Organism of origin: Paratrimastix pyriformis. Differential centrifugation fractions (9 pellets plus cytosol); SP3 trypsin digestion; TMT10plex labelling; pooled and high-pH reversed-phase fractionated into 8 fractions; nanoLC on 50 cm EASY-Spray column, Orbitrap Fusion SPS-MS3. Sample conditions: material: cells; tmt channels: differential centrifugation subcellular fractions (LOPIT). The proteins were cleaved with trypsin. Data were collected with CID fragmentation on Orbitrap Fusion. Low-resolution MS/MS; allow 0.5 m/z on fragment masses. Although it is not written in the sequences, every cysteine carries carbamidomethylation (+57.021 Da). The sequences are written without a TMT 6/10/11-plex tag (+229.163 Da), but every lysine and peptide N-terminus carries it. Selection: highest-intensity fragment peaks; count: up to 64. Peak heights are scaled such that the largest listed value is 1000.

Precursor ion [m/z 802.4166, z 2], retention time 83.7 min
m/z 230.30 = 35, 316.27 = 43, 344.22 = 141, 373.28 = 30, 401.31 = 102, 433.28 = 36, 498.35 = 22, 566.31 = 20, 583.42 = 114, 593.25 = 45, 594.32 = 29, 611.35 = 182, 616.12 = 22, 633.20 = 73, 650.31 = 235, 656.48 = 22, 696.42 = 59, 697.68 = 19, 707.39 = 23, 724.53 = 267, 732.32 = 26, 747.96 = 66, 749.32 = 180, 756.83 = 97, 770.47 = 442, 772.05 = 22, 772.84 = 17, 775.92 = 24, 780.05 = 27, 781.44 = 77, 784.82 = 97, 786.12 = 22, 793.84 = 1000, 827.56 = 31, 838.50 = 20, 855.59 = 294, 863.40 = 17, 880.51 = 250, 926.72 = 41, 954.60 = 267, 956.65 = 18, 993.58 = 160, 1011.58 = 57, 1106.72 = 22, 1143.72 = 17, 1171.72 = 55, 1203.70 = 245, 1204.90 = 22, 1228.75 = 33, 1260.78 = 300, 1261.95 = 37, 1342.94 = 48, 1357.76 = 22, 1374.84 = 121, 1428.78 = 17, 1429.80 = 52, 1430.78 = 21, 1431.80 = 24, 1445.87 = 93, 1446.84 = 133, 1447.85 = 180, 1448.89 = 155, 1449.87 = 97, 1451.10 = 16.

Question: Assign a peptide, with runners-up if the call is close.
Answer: NGPILMVGCGNSR
Confidence: secure, 99%
Lower-ranked matches: nothing close

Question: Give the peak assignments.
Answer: 316.27 a1; 344.22 b1; 373.28 a2; 401.31 b2; 433.28 y4; 498.35 b3; 583.42 a4; 593.25 y5; 611.35 b4; 650.31 y6; 707.39 b5-NH3; 724.53 b5; 732.32 y7-NH3; 749.32 y7; 793.84 precursor-H2O²⁺; 827.56 a6; 838.50 b6-NH3; 855.59 b6; 863.40 y8-NH3; 880.51 y8; 926.72 a7; 954.60 b7; 993.58 y9; 1011.58 b8; 1106.72 y10; 1171.72 b9; 1203.70 y11; 1204.90 y11 M+1; 1228.75 b10; 1260.78 y12; 1261.95 y12 M+1; 1342.94 b11; 1429.80 b12; 1430.78 b12 M+1

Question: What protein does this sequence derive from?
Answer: Methyltransferase type 11 domain-containing protein (PAPYR_6439, A0ABQ8UF84), residues 42 to 54.

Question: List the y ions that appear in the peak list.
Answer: y4, y5, y6, y7, y8, y9, y10, y11 and y12.

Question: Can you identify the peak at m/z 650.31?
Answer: The ion at m/z 650.31 is y6, corresponding to the last 6 residues (GCGNSR), charge 1+.